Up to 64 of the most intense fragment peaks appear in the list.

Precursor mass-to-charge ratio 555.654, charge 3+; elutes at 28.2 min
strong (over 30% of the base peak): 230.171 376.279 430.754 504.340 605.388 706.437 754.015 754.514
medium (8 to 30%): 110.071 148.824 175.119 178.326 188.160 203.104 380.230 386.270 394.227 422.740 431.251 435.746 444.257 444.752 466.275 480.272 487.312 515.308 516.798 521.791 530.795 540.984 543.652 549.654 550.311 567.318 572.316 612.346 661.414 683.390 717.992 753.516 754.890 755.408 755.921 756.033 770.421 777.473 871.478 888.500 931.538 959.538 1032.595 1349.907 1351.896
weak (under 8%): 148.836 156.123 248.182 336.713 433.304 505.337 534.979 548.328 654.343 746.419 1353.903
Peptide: [+229.1629]-RWGASTATTQK[+229.1629] (prob. 0.99)
Modified residues: a TMT 6/10/11-plex tag on the N-terminus and a TMT 6/10/11-plex tag on K11 | Chemical formula: C67[13C]8H123N19[15N]2O21 | Intensity explained: 50% | Cleavages seen: 6 of 10 | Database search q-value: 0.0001 | Source protein: Apoptotic chromatin condensation inducer in the nucleus (ACIN1, Q9UKV3) | Measured neutral mass: 1663.940 Da
Peak assignments:
- 203.104: internal TT
- 230.171: intact tag
- 376.279: y1
- 394.227: b5^2
- 431.251: y6-NH3^2
- 435.746: b6-H2O^2
- 444.752: b6^2
- 480.272: b7^2
- 487.312: y2-NH3
- 504.340: y2
- 521.791: b8-H2O^2
- 530.795: b8^2
- 549.654: precursor-H2O^3
- 572.316: b9-H2O^2
- 605.388: y3
- 612.346: b3-NH3
- 683.390: b4-NH3
- 706.437: y4
- 770.421: b5-NH3
- 777.473: y5
- 871.478: b6-NH3
- 888.500: b6
- 931.538: a7
- 959.538: b7

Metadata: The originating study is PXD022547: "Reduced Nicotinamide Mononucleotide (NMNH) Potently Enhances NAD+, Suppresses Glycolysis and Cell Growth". In terms of species, the sample is from Homo sapiens. Recorded for this sample: material: cultured cells. The proteins underwent trypsin digestion. The instrument was Orbitrap Fusion Lumos, and the fragmentation method was HCD.